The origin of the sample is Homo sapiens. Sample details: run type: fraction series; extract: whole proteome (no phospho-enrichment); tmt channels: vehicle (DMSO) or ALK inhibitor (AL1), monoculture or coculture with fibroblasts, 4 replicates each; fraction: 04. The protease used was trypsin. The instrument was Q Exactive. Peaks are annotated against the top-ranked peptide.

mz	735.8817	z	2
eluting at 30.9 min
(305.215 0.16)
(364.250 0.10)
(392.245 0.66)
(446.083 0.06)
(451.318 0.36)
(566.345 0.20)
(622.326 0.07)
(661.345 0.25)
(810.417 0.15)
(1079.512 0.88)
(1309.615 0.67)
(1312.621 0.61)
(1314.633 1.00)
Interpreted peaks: y1 +K(tmtpro) (451.318) | y2 +D (566.345) | y4 +ED (810.417) | y7 +PGD (1079.512) | b1 +(tmtpro)-S (392.245) | b4 +PGD (661.345) | a1 (364.250) | whole tag (305.215)
Proposed peptides:
1. (tmtpro)-SPGDEDDK(tmtpro) [very strong, 98%]
Modified residues: a TMTpro tag on the N-terminus and a TMTpro tag on K8; Mass error: -0.4 ppm; Explained intensity: 53%; Backbone bonds with an ion: 4 of 7; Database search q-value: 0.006; Taxon: Homo sapiens